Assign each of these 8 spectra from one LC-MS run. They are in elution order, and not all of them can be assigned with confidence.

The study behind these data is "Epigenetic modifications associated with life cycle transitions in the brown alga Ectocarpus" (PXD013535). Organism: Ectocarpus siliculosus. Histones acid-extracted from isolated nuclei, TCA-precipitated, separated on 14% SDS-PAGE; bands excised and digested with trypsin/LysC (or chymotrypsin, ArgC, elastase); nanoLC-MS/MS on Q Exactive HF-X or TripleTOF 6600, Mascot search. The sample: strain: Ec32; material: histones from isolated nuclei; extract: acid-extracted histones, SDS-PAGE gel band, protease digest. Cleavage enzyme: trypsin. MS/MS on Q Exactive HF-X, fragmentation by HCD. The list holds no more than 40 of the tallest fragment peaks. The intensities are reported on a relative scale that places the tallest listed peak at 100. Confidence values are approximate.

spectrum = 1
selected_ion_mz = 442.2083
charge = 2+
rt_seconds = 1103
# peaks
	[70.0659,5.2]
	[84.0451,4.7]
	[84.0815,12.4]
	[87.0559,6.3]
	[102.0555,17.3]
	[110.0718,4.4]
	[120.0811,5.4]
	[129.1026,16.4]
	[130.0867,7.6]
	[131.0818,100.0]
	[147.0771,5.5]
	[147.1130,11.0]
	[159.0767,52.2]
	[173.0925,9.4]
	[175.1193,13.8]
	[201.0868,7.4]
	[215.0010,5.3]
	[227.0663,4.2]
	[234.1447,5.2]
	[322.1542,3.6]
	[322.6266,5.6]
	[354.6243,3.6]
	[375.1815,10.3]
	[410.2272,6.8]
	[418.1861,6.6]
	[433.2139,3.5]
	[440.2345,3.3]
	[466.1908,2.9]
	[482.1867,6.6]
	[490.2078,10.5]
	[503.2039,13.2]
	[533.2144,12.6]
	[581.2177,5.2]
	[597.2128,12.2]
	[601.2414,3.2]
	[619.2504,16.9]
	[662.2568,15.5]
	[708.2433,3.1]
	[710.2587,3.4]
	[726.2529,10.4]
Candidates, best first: {"RAC[Carbamidomethyl]DFSK": "55%"}
Ions assigned: y1+ (147.1130) | y2+ (234.1447) | b4+ (503.2039) | y1-H2O+ (129.1026) | y1-NH3+ (130.0867) | Imm-K-NH3 (84.0815) | Imm-F (120.0811)

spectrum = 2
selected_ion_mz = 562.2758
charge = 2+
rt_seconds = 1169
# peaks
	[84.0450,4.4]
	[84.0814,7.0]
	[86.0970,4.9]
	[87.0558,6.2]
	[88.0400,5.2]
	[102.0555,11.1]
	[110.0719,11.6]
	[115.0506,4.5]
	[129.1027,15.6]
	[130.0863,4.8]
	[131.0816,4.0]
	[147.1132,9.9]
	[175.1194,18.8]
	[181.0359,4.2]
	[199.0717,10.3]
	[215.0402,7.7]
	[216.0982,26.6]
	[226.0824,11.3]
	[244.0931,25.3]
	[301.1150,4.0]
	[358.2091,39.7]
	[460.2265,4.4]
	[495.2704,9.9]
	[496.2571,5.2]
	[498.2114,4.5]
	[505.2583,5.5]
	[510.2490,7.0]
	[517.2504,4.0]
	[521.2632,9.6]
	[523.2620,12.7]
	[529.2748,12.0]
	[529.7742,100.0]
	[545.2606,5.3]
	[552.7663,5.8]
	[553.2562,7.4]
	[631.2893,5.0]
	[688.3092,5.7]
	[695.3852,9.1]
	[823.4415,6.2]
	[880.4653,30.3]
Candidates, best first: not identified

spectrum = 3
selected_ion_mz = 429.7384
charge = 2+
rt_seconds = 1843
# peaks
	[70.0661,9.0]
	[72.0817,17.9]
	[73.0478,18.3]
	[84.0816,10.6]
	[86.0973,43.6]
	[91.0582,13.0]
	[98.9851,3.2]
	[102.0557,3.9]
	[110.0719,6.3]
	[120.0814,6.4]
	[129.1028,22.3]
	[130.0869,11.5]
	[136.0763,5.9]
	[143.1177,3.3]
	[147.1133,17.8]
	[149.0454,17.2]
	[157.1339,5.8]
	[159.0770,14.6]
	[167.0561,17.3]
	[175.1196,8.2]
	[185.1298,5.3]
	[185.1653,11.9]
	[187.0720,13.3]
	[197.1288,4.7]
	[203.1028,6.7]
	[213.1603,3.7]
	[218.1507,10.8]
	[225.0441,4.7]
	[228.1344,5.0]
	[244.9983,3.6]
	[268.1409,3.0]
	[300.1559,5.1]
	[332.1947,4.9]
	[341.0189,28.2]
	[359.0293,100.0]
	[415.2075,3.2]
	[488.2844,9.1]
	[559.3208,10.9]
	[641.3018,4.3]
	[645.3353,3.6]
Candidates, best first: {"DALAGVGQK": "85%"}
Residues the ladder does not order: D1-A2, G5-V6, G7-Q8
Ions assigned: y1+ (147.1133) | y3+ (332.1947) | y5+ (488.2844) | y6+ (559.3208) | b2+ (187.0720) | b3+ (300.1559) | y1-H2O+ (129.1028) | y1-NH3+ (130.0869) | a2+ (159.0770) | internal AGV (228.1344) | Imm-V (72.0817) | Imm-K-NH3 (84.0816) | Imm-L/I (86.0973)

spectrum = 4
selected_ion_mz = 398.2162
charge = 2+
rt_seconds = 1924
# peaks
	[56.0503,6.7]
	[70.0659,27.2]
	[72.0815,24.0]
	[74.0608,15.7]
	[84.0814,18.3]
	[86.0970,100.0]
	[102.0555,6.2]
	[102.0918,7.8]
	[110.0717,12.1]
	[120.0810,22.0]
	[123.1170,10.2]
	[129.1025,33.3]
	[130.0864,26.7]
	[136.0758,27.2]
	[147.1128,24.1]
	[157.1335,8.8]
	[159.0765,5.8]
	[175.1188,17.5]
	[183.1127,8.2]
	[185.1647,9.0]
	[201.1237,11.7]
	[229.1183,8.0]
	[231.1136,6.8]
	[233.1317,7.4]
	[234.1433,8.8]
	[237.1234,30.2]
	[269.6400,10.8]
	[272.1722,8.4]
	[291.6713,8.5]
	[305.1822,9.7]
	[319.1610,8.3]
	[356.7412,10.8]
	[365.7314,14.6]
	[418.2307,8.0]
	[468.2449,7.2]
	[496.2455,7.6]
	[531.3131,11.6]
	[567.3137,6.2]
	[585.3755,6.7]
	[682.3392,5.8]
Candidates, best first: {"LDVYSAK": "90%"}
Residues the ladder does not order: S5-A6
Ions assigned: y1+ (147.1128) | y3+ (305.1822) | y4+ (468.2449) | y5+ (567.3137) | y6+ (682.3392) | b2+ (229.1183) | y1-H2O+ (129.1025) | y1-NH3+ (130.0864) | a2+ (201.1237) | internal SA (159.0765) | Imm-V (72.0815) | Imm-K-NH3 (84.0814) | Imm-L/I (86.0970) | Imm-Y (136.0758)

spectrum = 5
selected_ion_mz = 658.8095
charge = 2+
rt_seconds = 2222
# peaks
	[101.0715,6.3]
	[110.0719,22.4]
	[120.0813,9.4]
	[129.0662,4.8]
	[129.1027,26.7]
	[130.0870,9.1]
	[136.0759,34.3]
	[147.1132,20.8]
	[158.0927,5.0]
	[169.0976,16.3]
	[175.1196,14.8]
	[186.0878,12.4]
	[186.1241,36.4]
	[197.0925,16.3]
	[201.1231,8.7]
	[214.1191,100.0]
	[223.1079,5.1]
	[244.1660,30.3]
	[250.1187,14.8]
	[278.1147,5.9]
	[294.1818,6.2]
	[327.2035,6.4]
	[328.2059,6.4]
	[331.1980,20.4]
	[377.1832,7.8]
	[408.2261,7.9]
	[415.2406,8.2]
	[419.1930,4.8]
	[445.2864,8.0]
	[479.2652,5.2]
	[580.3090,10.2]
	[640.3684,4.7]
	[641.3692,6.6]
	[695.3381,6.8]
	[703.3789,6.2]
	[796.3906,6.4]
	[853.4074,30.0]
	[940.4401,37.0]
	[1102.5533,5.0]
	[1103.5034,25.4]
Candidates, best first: no confident match

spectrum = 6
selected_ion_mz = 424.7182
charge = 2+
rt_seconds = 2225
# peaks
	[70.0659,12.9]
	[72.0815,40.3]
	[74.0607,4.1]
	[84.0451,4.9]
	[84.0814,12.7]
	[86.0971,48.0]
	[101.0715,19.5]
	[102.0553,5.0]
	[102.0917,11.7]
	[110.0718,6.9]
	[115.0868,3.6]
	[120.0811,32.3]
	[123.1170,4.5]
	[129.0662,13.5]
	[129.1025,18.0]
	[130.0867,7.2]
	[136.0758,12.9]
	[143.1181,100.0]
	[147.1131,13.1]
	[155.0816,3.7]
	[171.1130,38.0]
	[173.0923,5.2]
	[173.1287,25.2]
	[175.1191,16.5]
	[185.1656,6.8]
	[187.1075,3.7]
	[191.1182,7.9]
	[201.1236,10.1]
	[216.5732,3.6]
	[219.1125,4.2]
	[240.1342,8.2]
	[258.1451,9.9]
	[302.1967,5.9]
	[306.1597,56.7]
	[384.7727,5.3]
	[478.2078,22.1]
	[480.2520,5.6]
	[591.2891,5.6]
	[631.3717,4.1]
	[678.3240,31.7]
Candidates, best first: {"AVSIGDMR": "80%"}
Ions assigned: y1+ (175.1191) | y2+ (306.1597) | y4+ (478.2078) | y5+ (591.2891) | y6+ (678.3240) | b2+ (171.1130) | b3+ (258.1451) | b3-H2O+ (240.1342) | a2+ (143.1181) | internal SI-CO (173.1287) | internal VS (187.1075) | internal SI (201.1236) | Imm-V (72.0815) | Imm-L/I (86.0971)

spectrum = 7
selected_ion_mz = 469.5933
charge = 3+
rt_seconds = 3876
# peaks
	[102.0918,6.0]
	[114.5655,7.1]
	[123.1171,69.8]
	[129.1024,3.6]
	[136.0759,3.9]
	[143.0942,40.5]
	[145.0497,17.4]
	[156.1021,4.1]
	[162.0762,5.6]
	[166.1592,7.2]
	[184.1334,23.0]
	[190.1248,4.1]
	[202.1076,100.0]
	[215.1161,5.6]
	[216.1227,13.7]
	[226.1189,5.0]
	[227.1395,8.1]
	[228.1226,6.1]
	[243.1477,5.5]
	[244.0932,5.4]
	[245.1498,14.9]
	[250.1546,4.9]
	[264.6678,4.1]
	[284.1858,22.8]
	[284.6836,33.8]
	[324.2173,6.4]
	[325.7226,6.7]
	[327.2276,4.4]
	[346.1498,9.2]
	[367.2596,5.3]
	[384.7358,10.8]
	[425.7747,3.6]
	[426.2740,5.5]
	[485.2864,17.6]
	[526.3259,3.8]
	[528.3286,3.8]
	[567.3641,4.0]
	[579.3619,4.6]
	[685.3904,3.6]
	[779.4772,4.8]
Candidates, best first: no reliable match

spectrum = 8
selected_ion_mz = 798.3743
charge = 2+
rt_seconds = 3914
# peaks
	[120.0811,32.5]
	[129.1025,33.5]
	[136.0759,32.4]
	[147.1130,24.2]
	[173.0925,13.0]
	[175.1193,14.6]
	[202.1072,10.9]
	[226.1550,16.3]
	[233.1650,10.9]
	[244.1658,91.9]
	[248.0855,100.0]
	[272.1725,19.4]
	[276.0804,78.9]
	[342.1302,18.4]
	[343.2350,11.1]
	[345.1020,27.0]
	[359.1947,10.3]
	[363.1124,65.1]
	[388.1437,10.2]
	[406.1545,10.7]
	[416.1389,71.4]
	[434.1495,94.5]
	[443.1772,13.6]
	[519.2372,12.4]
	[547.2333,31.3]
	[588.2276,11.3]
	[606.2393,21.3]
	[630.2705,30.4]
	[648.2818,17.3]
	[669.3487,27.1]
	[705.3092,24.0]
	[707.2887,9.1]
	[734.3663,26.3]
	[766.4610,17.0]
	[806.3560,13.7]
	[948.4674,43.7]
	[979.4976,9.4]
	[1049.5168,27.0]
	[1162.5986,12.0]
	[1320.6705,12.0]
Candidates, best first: no reliable match